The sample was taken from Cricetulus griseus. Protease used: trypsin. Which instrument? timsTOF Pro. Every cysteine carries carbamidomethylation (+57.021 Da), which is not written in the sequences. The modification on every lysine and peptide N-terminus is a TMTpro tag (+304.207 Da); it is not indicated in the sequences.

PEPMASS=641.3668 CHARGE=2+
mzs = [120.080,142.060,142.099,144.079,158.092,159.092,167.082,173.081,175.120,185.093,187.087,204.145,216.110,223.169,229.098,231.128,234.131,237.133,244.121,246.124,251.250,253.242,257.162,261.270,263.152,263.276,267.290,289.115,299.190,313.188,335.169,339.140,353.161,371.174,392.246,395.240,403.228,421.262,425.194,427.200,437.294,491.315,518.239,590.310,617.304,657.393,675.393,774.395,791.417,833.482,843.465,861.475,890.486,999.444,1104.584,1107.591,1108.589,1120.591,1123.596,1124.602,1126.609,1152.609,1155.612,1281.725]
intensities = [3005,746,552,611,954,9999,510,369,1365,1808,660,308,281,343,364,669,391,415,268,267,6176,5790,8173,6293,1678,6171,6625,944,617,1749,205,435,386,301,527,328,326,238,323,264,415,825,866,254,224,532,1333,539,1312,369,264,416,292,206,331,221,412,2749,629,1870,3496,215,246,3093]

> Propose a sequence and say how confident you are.
  SVPSWFVR, 99%

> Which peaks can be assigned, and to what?
175.120 y1, 421.262 y3, 791.417 y6, 890.486 y7, 392.246 b1, 491.315 b2, 675.393 b4, 861.475 b5, 158.092 y1-17, 257.162 y2-17, 590.310 y4-17, 774.395 y6-17, 657.393 b4-18, 843.465 b5-18, 833.482 a5, 1281.725 precursor, 518.239 int. PSWF, 617.304 int. PSWFV, 120.080 imm(F), 159.092 imm(W)

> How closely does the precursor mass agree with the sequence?
Theoretical m/z = 641.3674, thus error = -0.9 ppm.